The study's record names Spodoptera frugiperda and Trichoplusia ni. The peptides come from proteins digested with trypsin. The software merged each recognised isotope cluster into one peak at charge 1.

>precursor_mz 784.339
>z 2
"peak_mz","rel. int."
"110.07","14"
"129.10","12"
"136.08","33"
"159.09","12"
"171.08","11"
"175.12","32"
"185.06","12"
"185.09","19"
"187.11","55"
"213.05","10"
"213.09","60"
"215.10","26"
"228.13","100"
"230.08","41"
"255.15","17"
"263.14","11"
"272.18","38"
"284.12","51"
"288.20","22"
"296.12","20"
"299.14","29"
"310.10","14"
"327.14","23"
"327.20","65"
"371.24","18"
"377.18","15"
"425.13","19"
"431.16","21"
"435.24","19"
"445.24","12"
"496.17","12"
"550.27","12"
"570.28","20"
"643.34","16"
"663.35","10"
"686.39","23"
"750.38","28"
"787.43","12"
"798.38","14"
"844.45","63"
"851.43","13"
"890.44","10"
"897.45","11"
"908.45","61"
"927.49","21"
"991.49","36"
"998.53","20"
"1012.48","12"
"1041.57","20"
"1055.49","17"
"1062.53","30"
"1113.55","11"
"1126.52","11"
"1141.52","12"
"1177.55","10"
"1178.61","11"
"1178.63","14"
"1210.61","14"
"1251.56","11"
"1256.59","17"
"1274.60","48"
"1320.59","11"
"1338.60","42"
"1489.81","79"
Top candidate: DNPDAM[Oxidation]GTSLDM[Oxidation]LR
ID confidence: 0.99
Theoretical neutral mass: 1566.6654 Da
Explained intensity: 46%
Precursor neutral mass: 1566.663 Da
Stretches of unproven order: D1-N2, P3-D4
Interpreted peaks: y1 175.12; b2-NH3 213.05; b2 230.08; internal-PDA 284.12; y2 288.20; a3 299.14; b3-NH3 310.10; y3-CH4SO 371.24; b4-NH3 425.13; internal-PDAM[Oxidation] 431.16; y3 435.24; b5-NH3 496.17; y4 550.27; y5 663.35; y6-CH4SO 686.39; y6 750.38; y7-CH4SO 787.43; y8-CH4SO 844.45; y7 851.43; y8-H2O 890.44; y8 908.45; y9-CH4SO 991.49; y9 1055.49; y10-CH4SO 1062.53; y10 1126.52; y11-CH4SO 1177.55; y12-CH4SO 1274.60; y12-H2O 1320.59; y12 1338.60